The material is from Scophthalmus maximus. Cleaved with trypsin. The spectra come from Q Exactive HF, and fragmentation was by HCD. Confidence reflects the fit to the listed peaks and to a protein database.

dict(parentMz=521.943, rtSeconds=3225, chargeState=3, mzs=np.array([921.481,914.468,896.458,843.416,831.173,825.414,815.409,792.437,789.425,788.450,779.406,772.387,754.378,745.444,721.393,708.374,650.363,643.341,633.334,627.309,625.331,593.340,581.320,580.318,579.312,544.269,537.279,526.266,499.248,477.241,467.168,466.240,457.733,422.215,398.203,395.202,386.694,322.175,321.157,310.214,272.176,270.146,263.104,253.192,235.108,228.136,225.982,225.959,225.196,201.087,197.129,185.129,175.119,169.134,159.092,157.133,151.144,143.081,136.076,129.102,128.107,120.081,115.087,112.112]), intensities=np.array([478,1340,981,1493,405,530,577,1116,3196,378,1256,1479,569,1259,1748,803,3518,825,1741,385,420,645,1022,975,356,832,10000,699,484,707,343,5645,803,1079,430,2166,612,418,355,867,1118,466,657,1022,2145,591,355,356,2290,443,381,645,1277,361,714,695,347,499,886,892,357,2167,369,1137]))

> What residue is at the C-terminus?
Residue: arginine (R).

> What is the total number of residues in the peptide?
The peptide is 16 residues long.

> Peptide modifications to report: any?
Nope.

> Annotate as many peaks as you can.
* 175.119 = y1
* 395.202 = y3
* 466.240 = y4
* 537.279 = y5
* 650.363 = y6
* 721.393 = y7
* 792.437 = y8
* 921.481 = y9
* 544.269 = b6
* 643.341 = b7
* 772.387 = b8
* 843.416 = b9
* 914.468 = b10
* 321.157 = y2-NH3
* 633.334 = y6-NH3
* 270.146 = b3-H2O
* 398.203 = b4-H2O
* 526.266 = b6-H2O
* 625.331 = b7-H2O
* 754.378 = b8-H2O
* 825.414 = b9-H2O
* 896.458 = b10-H2O
* 115.087 = internal AA-CO
* 143.081 = internal AA
* 157.133 = internal AI-CO
* 185.129 = internal AI
* 201.087 = internal EA
* 228.136 = internal VQ
* 136.076 = imm Y

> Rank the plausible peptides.
TSVQGAVEAAIAAGYR
Estimated probability: 0.99
Other candidates: none close

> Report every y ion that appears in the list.
y1, y3, y4, y5, y6, y7, y8 and y9.